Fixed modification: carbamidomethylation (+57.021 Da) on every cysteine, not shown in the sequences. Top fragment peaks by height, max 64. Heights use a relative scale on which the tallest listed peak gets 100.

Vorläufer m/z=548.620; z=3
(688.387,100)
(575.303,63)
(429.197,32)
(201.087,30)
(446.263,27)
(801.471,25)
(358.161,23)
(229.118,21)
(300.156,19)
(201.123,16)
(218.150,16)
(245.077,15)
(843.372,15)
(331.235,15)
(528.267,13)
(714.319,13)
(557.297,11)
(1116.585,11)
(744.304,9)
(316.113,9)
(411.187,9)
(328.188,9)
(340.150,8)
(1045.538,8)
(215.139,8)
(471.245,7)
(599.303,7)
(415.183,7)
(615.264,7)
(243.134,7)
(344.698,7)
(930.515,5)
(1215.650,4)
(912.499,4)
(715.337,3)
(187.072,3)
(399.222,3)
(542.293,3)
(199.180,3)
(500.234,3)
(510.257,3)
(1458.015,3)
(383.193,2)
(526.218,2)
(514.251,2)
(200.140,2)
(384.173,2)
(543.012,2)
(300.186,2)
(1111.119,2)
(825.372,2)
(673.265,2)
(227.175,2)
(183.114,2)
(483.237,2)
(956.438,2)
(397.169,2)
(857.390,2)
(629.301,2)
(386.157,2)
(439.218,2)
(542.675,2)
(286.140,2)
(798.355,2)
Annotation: y2+ (218.150), y3+ (331.235), y4+ (446.263), y5+ (575.303), y6+ (688.387), y6++ (344.698), y7+ (801.471), y8+ (930.515), y9+ (1045.538), y10+ (1116.585), y11+ (1215.650), b2+ (201.087), b3+ (300.156), b4+ (429.197), b5+ (528.267), b6+ (599.303), b8+ (843.372), y2-H2O+ (200.140), y2-NH3+ (201.123), y5-H2O+ (557.297), y8-H2O+ (912.499), b4-H2O+ (411.187), b5-H2O+ (510.257), internal-AD (187.072), internal-LL-CO (199.180), internal-EL-CO (215.139), internal-LL (227.175), internal-EV (229.118), internal-EL (243.134), internal-DE (245.077), internal-VAD (286.140), internal-ADE (316.113), internal-VEV (328.188), internal-EVE-H2O (340.150), internal-EVE (358.161), internal-VEVA (399.222), internal-EVAD (415.183), internal-DELL (471.245)
First choice: AEVEVADELLEN(+0.98)LAK
Confidence: firm, 99%
Other contenders: none
PTMs: deamidation on N12; Calculated mass: 1642.8301 Da; Bond coverage: 12 of 14; From protein: Golgi to ER traffic protein 4 homolog (GET4, Q7L5D6); Protein positions: 96-110; Protein's organism: Homo sapiens; Precursor neutral mass: 1642.838 Da

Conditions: The sample is from Homo sapiens. Sample details: run type: fraction series; material: cell lysate tryptic digest; method: 2D SCX-RP UHPLC-MS/MS, long gradients; fraction: SCX 10 mM salt step. Protease used: trypsin. Fragmentation mode: HCD.